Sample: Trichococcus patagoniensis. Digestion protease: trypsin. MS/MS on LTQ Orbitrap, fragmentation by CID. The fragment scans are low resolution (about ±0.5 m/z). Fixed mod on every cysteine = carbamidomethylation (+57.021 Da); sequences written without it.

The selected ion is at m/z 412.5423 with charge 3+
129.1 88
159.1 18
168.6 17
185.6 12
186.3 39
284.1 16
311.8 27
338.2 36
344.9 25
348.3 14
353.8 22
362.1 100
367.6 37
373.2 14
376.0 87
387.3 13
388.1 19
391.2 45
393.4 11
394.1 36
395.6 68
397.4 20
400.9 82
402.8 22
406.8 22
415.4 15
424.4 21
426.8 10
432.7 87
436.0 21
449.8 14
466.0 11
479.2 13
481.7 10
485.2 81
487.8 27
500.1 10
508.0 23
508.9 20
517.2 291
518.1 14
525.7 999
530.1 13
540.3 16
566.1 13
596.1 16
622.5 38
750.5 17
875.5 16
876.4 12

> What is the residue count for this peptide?
9 residues in total.

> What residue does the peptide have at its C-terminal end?
Arginine, written R.

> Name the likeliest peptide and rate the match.
1. GKWNQHFYR (99%)

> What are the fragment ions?
- 525.7: y7++
- 517.2: y7-NH3++ or y7-H2O++
- 432.7: y6++
- 376.0: y5++
- 485.2: y3+
- 186.3: b2+
- 622.5: y4+
- 338.2: y2+
- 311.8: y4++
- 406.8: prec-H2O+++

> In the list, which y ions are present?
y2, y3, y4, y5, y6 and y7.

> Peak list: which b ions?
b2.

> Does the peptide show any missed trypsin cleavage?
The sequence shows 1: after K2.